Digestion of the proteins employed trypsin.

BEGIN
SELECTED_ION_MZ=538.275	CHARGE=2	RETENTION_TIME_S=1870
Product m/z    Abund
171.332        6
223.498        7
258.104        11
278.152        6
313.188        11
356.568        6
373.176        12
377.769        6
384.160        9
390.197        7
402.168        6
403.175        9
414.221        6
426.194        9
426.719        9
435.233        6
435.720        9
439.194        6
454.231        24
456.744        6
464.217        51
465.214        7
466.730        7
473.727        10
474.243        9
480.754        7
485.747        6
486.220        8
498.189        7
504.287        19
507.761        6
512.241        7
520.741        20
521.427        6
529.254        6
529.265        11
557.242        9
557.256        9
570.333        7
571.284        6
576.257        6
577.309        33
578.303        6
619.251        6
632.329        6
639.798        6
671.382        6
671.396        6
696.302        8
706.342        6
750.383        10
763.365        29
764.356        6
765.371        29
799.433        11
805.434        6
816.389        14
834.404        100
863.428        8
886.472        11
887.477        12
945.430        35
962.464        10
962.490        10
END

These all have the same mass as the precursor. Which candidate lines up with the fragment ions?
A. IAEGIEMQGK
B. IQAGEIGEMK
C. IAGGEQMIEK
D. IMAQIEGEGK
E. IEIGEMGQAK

B

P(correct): 99%
Peak assignments: y2 at 278.152, b3 at 313.188, y7-H2O(2+) at 373.176, y4 at 464.217, precursor-H2O(2+) at 529.265, y5 at 577.309, y6 at 706.342, y7 at 763.365, y8-H2O at 816.389, y8 at 834.404, y9-NH3 at 945.430, y9 at 962.464